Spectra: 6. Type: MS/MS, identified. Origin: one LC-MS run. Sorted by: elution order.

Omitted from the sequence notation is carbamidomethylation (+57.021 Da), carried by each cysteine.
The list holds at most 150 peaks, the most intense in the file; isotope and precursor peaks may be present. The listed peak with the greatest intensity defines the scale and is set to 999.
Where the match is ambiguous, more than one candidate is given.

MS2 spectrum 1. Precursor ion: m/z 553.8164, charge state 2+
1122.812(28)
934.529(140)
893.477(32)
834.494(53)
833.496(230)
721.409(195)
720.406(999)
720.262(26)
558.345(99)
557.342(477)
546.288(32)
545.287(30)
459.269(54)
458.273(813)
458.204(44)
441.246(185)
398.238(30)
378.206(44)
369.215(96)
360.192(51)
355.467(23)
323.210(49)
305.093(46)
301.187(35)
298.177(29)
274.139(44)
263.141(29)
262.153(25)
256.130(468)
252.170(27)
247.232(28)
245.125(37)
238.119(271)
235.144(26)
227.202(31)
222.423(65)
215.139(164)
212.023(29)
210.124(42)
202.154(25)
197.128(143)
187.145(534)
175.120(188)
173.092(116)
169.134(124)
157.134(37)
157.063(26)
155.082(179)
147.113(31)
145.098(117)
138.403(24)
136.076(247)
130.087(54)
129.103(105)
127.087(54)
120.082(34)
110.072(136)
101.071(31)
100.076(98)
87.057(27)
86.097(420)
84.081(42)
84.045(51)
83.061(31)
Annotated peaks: 720.41 (y6), 458.27 (y4), 187.15 (internal TL-CO), 557.34 (y5), 256.13 (b3-H2O), 86.10 (L/I immonium), 136.08 (Y immonium), 833.50 (y7), 721.41 (y6 M+1), 175.12 (y1), 441.25 (y4-NH3), 155.08 (b2-H2O), 215.14 (internal TL), 197.13 (internal VP), 934.53 (y8), 169.13 (internal VP-CO), 145.10 (a2), 173.09 (b2), 558.35 (y5 M+1), 369.22 (b4-H2O), 834.49 (y7 M+1), 360.19 (internal YVP), 378.21 (internal TLY), 274.14 (b3), 245.13 (y2-NH3), 263.14 (internal YV), 235.14 (internal YV-CO), 262.15 (y2)
Peptide call: ATTLYVPVSR (99%)
Error: +4.6 ppm
Explained intensity: 78%
From protein: Pre-mRNA-processing factor 39 (SMACR_04574, A0A8S9A5R6)

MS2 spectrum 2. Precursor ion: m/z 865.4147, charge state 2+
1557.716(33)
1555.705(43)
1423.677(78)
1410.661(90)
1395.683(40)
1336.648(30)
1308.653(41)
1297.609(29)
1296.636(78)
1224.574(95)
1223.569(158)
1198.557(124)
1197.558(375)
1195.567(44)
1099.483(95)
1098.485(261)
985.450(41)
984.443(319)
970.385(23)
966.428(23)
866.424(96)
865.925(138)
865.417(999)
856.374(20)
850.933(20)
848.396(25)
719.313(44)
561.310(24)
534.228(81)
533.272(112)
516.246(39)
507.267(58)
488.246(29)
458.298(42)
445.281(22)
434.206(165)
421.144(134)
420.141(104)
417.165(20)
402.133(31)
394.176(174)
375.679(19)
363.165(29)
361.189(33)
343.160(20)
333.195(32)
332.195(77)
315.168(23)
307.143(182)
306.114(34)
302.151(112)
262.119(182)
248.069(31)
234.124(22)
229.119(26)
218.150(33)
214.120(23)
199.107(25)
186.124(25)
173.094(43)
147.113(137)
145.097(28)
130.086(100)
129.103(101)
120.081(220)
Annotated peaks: 865.42 (precursor++), 1197.56 (y11), 984.44 (y9), 1098.49 (y10), 120.08 (F immonium), 307.14 (y2), 262.12 (internal FN), 394.18 (y3), 434.21 (b4), 1223.57 (b12), 865.93 (precursor++ M+1), 147.11 (y1), 1198.56 (y11 M+1), 533.27 (b5), 302.15 (b3-H2O), 129.10 (y1-H2O), 130.09 (y1-NH3), 866.42 (precursor++ M+2), 1224.57 (b12 M+1), 1099.48 (y10 M+1), 1410.66 (y13), 1296.64 (y12), 1423.68 (b14), 507.27 (y4), 1195.57 (a12), 173.09 (b2), 985.45 (y9 M+1), 1308.65 (a13), 1395.68 (a14), 516.25 (b5-NH3), 1557.72 (y14), 361.19 (internal FNV), 248.07 (internal SC), 1336.65 (b13), 363.17 (internal TFN), 145.10 (a2), 186.12 (internal NV-CO), 214.12 (internal NV), 966.43 (y9-H2O), 234.12 (internal FN-CO)
Peptide call: ATFNVVNPATGEISCK with a sodium ion in place of a proton (+21.982 Da) (unlocalised) (90%)
From protein: aldehyde dehydrogenase (NAD(+)) (SMACR_03900, A0A8S8ZNS5)

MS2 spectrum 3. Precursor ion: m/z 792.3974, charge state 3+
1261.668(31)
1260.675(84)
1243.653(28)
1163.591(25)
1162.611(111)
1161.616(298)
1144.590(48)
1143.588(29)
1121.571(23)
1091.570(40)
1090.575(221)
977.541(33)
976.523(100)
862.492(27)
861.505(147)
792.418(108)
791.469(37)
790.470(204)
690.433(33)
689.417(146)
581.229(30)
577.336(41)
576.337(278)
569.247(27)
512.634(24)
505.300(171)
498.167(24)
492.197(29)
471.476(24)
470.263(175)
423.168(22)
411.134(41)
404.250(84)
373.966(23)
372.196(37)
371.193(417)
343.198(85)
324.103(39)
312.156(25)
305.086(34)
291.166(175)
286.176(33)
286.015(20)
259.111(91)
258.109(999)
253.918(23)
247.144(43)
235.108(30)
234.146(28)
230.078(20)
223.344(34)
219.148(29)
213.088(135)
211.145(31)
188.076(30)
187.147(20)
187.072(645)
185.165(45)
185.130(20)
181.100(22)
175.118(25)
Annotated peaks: 258.11 (b3), 187.07 (b2), 371.19 (b4), 1161.62 (y12), 576.34 (y6), 1090.58 (y11), 790.47 (y8), 291.17 (y3), 470.26 (b5), 505.30 (y5), 861.51 (y9), 689.42 (y7), 1162.61 (y12 M+1), 976.52 (y10), 259.11 (b3 M+1), 343.20 (a4), 1260.68 (y13), 404.25 (y4), 1144.59 (y12-NH3), 247.14 (internal VF), 577.34 (y6 M+1), 411.13 (internal SCY), 1091.57 (y11 M+1), 324.10 (internal CY), 791.47 (y8 M+1), 372.20 (b4 M+1), 286.18 (internal ATL), 1261.67 (y13 M+1), 235.11 (internal FS), 188.08 (b2 M+1), 219.15 (internal VF-CO), 234.15 (y2), 1243.65 (y13-NH3), 498.17 (internal SSCY), 1121.57 (y22-NH3++), 423.17 (internal CYV), 230.08 (internal ND), 185.13 (internal AL)
Peptide call: DAALVFSSCYVANDATLATLGSK with an M+1 precursor (99%)
Explained intensity: 86%
From protein: 5-aminolevulinate synthase (SMACR_05362, A0A8S8ZPQ8)

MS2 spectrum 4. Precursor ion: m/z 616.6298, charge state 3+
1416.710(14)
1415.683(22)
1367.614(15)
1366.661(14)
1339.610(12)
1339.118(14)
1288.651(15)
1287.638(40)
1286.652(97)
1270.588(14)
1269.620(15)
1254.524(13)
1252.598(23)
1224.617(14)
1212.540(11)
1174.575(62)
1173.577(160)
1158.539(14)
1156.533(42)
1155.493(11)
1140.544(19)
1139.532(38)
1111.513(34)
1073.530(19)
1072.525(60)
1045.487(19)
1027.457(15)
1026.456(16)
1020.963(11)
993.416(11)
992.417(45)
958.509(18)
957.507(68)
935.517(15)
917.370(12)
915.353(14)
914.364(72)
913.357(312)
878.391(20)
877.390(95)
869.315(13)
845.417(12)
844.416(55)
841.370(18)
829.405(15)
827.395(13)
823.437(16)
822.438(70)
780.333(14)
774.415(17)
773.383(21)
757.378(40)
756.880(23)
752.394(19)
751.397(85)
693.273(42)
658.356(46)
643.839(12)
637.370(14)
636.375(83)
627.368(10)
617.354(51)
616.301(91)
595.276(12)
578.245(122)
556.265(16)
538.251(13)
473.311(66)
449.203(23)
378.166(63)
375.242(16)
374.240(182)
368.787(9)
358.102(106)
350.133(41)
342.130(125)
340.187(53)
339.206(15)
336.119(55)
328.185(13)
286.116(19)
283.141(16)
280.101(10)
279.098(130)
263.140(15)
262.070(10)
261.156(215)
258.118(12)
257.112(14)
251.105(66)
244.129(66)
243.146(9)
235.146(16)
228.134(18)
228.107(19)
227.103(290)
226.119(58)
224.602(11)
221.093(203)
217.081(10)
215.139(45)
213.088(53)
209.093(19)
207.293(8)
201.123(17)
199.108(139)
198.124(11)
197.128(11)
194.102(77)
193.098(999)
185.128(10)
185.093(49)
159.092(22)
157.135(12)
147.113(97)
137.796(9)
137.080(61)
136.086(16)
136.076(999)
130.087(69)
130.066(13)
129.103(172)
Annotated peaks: 136.08 (Y immonium), 193.10 (a2), 913.36 (b8), 227.10 (internal PE), 261.16 (y2), 221.09 (b2), 374.24 (y3), 129.10 (y1-H2O), 1173.58 (y10), 199.11 (internal PE-CO), 279.10 (internal YD), 342.13 (internal DPE), 578.25 (internal PEITD[Cation:Na]), 147.11 (y1), 1286.65 (y11), 751.40 (y6), 636.38 (y5), 194.10 (a2 M+1), 914.36 (b8 M+1), 822.44 (y7), 130.09 (y1-NH3), 251.11 (internal YD-CO), 473.31 (y4), 244.13 (y2-NH3), 378.17 (internal DYV), 1174.58 (y10 M+1), 137.08 (Y immonium M+1), 1072.53 (y9), 336.12 (b3), 213.09 (internal DP), 340.19 (internal PEI), 185.09 (internal DP-CO), 215.14 (internal IT), 1156.53 (y10-NH3), 350.13 (internal ADY), 757.38 (y13++ M+1), 756.88 (y13++), 449.20 (internal ADYV), 1415.68 (y12), 1073.53 (y9 M+1), 209.09 (internal PE-H2O), 228.11 (internal PE M+1), 752.39 (y6 M+1), 228.13 (internal LN), 1026.46 (b9), 235.15 (internal YV-CO), 823.44 (y7 M+1), 375.24 (y3 M+1), 263.14 (internal YV), 935.52 (y8), 1027.46 (b9 M+1), 1269.62 (y11-NH3), 643.84 (y11++), 157.14 (internal IA-CO), 197.13 (internal IT-H2O), 280.10 (internal YD M+1), 185.13 (internal IA), 243.15 (y2-H2O)
Peptide call: GYDPEITDIADYVLNK + a sodium ion in place of a proton (+21.982 Da) (site open) (90%)
From protein: 2-methylcitrate dehydratase (SMACR_01359, A0A8S8ZW27)

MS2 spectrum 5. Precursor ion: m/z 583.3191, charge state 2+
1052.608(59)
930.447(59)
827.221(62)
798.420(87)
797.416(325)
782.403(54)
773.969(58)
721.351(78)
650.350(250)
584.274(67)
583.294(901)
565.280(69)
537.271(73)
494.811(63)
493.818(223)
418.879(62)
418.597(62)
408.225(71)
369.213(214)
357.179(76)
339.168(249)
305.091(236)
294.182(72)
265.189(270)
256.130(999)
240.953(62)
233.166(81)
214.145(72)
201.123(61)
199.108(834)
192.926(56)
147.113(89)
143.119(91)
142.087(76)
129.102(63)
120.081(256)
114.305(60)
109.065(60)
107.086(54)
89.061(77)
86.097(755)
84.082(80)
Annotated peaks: 256.13 (b3), 199.11 (b2), 86.10 (L/I immonium), 797.42 (y6), 120.08 (F immonium), 650.35 (y5), 339.17 (internal LEN-H2O), 369.21 (b4), 147.11 (y1), 798.42 (y6 M+1), 84.08 (K-NH3 immonium), 357.18 (internal LEN), 142.09 (b1), 537.27 (y4), 294.18 (y2), 408.23 (y3), 129.10 (y1-H2O)
Peptide call: [Formyl]-LGGLFLENFK (90%)
Error: +4.9 ppm
Explained intensity: 60%
From protein: Phosphoenolpyruvate carboxykinase (ATP) (SMACR_00695, A0A8S8ZZC0)

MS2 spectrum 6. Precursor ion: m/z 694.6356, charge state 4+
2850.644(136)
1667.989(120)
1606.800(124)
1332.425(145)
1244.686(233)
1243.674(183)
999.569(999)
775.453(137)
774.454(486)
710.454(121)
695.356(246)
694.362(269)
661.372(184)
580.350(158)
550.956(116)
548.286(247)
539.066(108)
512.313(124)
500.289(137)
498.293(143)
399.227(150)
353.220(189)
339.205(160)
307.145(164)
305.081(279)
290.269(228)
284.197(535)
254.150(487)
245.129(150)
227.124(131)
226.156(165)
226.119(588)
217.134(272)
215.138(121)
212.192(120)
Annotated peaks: 999.57 (y8), 226.12 (internal PQ), 284.20 (b3), 254.15 (internal PGV), 774.45 (y6), 217.13 (internal FP-CO), 548.29 (y4), 1244.69 (y10 M+1), 353.22 (internal PGVV), 661.37 (y5), 1243.67 (y10), 307.15 (y2), 339.21 (internal PQI), 580.35 (internal PQIIQ), 399.23 (internal AVID), 245.13 (internal FP), 775.45 (y6 M+1), 500.29 (y8++), 227.12 (internal PQ M+1), 512.31 (b5), 710.45 (b7)
Peptide call: LAVIDVVSSM[Oxidation]PGVVFPFPQIIQICK with an M+2 precursor (90%)
Explained intensity: 72%
From protein: Aminotransferase class V domain-containing protein (SMACR_07302, A0A8S8ZNT8)

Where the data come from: This sample is of Sordaria macrospora origin. Conditions of this sample: genotype: wild type; medium: SWG medium. Digestion: trypsin. For these measurements the instrument was Q Exactive HF and fragmentation was done by HCD.